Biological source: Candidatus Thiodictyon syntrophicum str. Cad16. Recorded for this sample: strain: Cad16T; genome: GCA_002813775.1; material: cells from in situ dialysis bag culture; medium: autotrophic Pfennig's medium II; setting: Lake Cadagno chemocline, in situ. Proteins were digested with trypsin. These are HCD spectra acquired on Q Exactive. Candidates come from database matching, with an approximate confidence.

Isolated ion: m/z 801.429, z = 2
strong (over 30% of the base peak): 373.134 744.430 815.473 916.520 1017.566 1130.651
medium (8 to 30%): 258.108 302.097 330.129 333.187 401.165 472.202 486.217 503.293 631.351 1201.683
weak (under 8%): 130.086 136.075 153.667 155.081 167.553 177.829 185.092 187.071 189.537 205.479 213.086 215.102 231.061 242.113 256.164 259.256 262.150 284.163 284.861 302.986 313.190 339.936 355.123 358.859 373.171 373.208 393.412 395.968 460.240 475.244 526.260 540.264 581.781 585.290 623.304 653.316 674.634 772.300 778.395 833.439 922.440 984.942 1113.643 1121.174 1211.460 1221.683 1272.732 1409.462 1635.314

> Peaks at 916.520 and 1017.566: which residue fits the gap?
The peaks are 101.046 apart, matching threonine (T) with residue mass 101.048.

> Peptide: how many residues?
Peptide length = 16 residues.

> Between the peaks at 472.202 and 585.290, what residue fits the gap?
Difference 113.088, in line with leucine or isoleucine (L/I) (residue mass 113.084).

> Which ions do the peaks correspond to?
y2 = 262.150, y3 = 333.187, y5 = 503.293, y6 = 631.351, y7 = 744.430, y8 = 815.473, y9 = 916.520, y10 = 1017.566, y11 = 1130.651, y12 = 1201.683, y13 = 1272.732, b2 = 215.102, b3 = 330.129, b4 = 401.165, b5 = 472.202, b6 = 585.290, a4 = 373.171, DA internal = 187.071, DD internal = 231.061, AAL internal = 256.164, DAA internal = 258.108, DDA internal = 302.097, DDAA internal = 373.134

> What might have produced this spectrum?
VDDAALTTAIQGIASR
Est. probability: 0.99